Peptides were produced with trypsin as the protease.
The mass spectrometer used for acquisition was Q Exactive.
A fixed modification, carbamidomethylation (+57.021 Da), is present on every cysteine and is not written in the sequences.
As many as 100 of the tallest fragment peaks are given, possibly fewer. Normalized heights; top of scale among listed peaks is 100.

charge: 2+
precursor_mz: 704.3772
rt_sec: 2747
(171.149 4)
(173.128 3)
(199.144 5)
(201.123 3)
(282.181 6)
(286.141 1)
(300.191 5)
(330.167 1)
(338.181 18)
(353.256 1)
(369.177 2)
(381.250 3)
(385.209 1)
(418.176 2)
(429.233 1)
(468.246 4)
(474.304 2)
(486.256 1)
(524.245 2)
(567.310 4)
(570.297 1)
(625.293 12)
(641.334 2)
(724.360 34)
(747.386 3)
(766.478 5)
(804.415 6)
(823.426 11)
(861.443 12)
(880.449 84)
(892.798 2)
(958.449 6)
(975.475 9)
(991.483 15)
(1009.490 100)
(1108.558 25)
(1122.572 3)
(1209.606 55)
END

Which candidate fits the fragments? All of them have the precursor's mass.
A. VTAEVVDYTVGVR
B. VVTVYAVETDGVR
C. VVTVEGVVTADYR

VVTVEGVVTADYR (C).

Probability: 0.99
Assignments: {"a2": 171.149, "int VT-28": 173.128, "b2": 199.144, "int VT": 201.123, "b3-18": 282.181, "int VEG": 286.141, "b3": 300.191, "int TVE": 330.167, "y2": 338.181, "b4-18": 381.250, "int VEGV": 385.209, "int VTVE": 429.233, "y4": 524.245, "b6-18": 567.310, "y5": 625.293, "y6": 724.360, "y7": 823.426, "y8": 880.449, "y9-18": 991.483, "y9": 1009.490, "y10": 1108.558, "y11": 1209.606}